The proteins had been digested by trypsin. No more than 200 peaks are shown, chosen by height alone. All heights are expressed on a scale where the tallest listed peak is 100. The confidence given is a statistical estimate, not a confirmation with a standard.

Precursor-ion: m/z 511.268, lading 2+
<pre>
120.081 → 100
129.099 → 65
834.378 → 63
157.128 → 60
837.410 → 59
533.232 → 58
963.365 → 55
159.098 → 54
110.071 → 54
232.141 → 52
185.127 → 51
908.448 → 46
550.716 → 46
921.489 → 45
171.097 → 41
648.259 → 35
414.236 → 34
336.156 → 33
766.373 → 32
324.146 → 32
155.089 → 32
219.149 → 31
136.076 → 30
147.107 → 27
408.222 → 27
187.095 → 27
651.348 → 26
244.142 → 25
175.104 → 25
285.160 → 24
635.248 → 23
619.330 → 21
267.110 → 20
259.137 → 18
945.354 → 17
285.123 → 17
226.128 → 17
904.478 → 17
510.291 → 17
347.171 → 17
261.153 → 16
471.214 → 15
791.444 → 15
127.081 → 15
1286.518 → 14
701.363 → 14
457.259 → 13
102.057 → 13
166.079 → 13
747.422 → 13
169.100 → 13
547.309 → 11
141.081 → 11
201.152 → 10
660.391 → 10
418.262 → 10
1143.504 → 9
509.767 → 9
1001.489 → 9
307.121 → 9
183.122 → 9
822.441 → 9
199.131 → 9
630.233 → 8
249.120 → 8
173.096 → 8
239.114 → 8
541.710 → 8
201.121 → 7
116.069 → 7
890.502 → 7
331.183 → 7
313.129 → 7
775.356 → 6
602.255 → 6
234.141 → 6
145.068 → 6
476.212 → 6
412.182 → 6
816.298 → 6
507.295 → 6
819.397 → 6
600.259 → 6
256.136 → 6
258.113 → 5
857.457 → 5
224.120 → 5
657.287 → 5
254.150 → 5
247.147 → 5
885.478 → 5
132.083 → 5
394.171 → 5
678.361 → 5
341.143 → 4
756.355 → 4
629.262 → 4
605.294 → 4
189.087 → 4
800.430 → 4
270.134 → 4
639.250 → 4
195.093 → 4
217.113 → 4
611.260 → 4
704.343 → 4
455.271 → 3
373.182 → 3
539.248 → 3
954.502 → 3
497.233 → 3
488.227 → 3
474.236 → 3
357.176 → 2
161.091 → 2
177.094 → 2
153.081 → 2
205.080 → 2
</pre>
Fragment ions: 120.08 F immonium; 837.41 y8; 185.13 b2; 908.45 y9; 766.37 y7; 408.22 y3; 651.35 y6; 261.15 y2; 507.30 y4; 819.40 y8-H2O; 497.23 b6-H2O
Call: IAADGSVFNK (99%)
Mods: none; Elemental formula: C45H72N12O15; Calculated mass: 1020.5240 Da; Share of listed intensity explained: 18%; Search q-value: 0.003; Measured neutral mass: 1020.521 Da; Residues the ladder does not order: G5-S6, N9-K10